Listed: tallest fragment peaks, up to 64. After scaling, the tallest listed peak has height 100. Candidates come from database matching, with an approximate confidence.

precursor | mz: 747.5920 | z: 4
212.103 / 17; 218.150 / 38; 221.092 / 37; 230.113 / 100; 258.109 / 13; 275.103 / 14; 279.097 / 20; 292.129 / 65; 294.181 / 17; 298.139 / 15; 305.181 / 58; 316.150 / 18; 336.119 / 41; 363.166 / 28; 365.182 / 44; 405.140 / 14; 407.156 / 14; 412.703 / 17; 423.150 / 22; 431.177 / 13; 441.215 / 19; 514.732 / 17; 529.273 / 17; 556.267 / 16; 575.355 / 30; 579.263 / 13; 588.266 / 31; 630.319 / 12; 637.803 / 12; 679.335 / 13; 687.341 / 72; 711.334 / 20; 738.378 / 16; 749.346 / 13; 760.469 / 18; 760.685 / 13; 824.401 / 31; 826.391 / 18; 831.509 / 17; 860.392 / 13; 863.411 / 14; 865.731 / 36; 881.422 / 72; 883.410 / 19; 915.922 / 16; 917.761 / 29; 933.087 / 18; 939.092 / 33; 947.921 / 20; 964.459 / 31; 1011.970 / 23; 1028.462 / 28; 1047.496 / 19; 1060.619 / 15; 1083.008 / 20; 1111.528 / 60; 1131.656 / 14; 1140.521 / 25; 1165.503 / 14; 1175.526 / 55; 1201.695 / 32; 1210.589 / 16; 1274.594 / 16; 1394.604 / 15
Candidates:
#1 TAGYDSLDAAKEDGTAFVFM(ox)GHGTSHSAK (0.99)
Theoretical neutral mass: 2986.3403 Da
Mass error: -0.5 ppm
Explained intensity: 78%
Bond coverage: 21 of 28
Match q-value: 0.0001
Protein: Cobalt chelatase (CbiK) (cbiK, C7GBL6)
Residues: 283-311
Stretches of unproven order: T1-A2, D5-L7, D13-G14, T15-A16, S25-H26, A28-K29
Assigned peaks:
ion	m/z
b(3)-H2O	212.103
y(2)	218.150
int GY	221.092
b(3)	230.113
int DAA	258.109
int YD	279.097
int AGY	292.129
int DSL-H2O	298.139
y(3)	305.181
int DSL	316.150
int GYD	336.119
int AGYD	407.156
y(8)^2	412.703
int GYDS	423.150
int DSLD	431.177
y(9)^2	441.215
y(10)^2	514.732
y(5)	529.273
y(11)-CH4SO^2	556.267
y(11)-H2O^2	579.263
y(11)^2	588.266
y(6)	630.319
y(12)^2	637.803
y(13)-CH4SO^2	679.335
y(7)	687.341
y(13)^2	711.334
y(22)^3	760.685
y(8)	824.401
y(9)-H2O	863.411
y(25)^3	865.731
y(9)	881.422
y(17)^2	883.410
y(18)-CH4SO^2	915.922
y(27)^3	939.092
y(18)^2	947.921
y(10)-CH4SO	964.459
y(19)^2	1011.970
y(10)	1028.462
y(20)^2	1047.496
y(21)^2	1083.008
y(11)-CH4SO	1111.528
y(22)^2	1140.521
y(11)	1175.526
y(12)-CH4SO	1210.589
y(12)	1274.594
b(14)	1394.604

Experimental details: Source species: Roseburia intestinalis L1-82. The sample: strain: L1-82; genome: PRJNA30005; medium: YCFA with 0.5% glucose; time: mid-exponential phase. The digestion used trypsin. For these measurements the instrument was Q Exactive and fragmentation was done by HCD.